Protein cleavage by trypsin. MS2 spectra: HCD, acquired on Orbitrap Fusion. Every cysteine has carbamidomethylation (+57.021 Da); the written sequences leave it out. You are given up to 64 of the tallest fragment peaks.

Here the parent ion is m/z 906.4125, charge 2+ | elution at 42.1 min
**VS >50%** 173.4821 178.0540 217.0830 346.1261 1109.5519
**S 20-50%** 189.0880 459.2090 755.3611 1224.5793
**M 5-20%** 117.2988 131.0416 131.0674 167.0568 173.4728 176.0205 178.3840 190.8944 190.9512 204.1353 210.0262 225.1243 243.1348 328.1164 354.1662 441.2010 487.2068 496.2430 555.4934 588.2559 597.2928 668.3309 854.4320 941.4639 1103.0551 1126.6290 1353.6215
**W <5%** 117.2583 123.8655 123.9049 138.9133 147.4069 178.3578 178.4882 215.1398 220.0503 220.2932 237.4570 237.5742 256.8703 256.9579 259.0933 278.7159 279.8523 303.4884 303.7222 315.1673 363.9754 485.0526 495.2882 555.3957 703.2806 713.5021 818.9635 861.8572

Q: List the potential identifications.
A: SEELEDPASVSATYEGK, probability 99%

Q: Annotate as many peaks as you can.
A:
* 189.0880 = a2
* 204.1353 = y2
* 215.1398 = int(EL-CO)
* 217.0830 = b2
* 225.1243 = int(EL-H2O)
* 243.1348 = int(EL)
* 259.0933 = int(EE)
* 315.1673 = y3-H2O
* 328.1164 = b3-H2O
* 346.1261 = b3
* 441.2010 = b4-H2O
* 459.2090 = b4
* 487.2068 = int(ELED)
* 496.2430 = y4
* 588.2559 = b5
* 597.2928 = y5
* 668.3309 = y6
* 703.2806 = b6
* 755.3611 = y7
* 854.4320 = y8
* 941.4639 = y9
* 1109.5519 = y11
* 1224.5793 = y12
* 1353.6215 = y13

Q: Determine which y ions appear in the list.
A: y2, y4, y5, y6, y7, y8, y9, y11, y12 and y13.

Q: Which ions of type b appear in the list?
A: b2, b3, b4, b5 and b6.

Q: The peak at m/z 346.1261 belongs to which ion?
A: Ion: b3. m/z: 346.1261. Corresponds to the first 3 residues (SEE), charge 1+.